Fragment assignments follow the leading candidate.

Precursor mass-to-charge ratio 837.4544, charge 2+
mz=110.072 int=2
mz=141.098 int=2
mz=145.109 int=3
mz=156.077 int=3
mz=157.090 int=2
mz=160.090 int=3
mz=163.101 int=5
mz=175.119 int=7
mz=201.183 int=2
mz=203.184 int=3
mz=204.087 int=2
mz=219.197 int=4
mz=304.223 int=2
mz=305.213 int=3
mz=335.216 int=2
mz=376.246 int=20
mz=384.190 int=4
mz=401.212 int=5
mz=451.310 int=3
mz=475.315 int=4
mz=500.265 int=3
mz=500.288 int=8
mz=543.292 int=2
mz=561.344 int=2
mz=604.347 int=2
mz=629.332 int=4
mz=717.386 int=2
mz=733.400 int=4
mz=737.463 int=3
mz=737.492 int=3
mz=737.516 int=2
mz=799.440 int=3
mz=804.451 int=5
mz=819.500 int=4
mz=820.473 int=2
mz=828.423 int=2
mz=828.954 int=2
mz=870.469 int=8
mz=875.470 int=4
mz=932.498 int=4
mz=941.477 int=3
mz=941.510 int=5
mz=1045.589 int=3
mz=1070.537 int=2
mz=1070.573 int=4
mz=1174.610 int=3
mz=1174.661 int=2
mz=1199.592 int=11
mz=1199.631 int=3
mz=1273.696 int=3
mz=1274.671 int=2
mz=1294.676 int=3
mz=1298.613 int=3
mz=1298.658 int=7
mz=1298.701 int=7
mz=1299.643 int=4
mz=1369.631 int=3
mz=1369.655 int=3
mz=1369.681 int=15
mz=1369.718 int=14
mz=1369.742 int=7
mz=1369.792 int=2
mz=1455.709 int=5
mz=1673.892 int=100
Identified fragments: 175.119 = y1 | 401.212 = y3 | 500.288 = y4 | 629.332 = y5 | 799.440 = y7 | 870.469 = y8 | 941.510 = y9 | 1070.537 = y10 | 1199.592 = y11 | 1298.658 = y12 | 376.246 = b1 | 475.315 = b2 | 733.400 = b4 | 804.451 = b5 | 875.470 = b6 | 932.498 = b7 | 1045.589 = b8 | 1174.610 = b9 | 1273.696 = b10 | 384.190 = y3-NH3 | 828.954 = prec-NH3^2 | 305.213 = intact tag
Top hit: (+304.21)-AVEEAAGIEVPER (0.99)
Modifications: an iTRAQ 8-plex tag on the N-terminus
Chemical formula: C65[13C]7H120N19[15N]O25
Mass error: +0.2 ppm
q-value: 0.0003
From protein: NADH dehydrogenase (TEU_02010, A0A097QRV8)
Protein positions: 83-95
Precursor neutral mass: 1672.894 Da
Residues whose order the peaks leave open: P11-E12

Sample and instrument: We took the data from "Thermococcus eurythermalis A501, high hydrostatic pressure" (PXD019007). Sampled organism(s): Thermococcus eurythermalis. Digestion enzyme: trypsin. Analysis was carried out on TripleTOF 5600.